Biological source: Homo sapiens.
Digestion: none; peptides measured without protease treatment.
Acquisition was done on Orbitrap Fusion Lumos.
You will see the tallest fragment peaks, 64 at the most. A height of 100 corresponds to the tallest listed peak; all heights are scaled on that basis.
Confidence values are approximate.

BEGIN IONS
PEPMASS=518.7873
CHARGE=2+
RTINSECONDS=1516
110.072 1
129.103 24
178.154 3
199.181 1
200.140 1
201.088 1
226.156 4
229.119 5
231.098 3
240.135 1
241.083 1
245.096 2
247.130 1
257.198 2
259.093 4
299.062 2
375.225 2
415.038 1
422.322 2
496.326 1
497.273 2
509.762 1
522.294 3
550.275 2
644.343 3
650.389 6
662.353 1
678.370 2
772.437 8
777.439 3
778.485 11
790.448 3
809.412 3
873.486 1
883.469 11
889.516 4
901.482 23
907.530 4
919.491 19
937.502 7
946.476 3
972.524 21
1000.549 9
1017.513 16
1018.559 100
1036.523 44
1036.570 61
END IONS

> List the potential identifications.
EEKKFKEV
Certainty: confident
Not ruled out: -

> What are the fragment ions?
ion	m/z
y2-H2O+	229.119
a2+	231.098
b2-H2O+	241.083
y2+	247.130
b2+	259.093
y3+	375.225
b4-H2O+	497.273
y4+	522.294
b5-H2O+	644.343
y5+	650.389
b5+	662.353
b6-H2O+	772.437
y6+	778.485
b6+	790.448
y7-H2O+	889.516
b7-H2O+	901.482
y7+	907.530
b7+	919.491
p+	1036.570

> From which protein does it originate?
DnaJ homolog subfamily C member 7 (DNAJC7, Q99615), residues 424 to 431.

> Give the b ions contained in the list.
b2, b5, b6 and b7.

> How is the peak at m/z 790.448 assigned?
The peak at m/z 790.448 comes from b6+, that is, the first 6 residues (EEKKFK), charge 1+.

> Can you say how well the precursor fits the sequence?
Computed m/z 518.7873, giving 0.0 ppm error.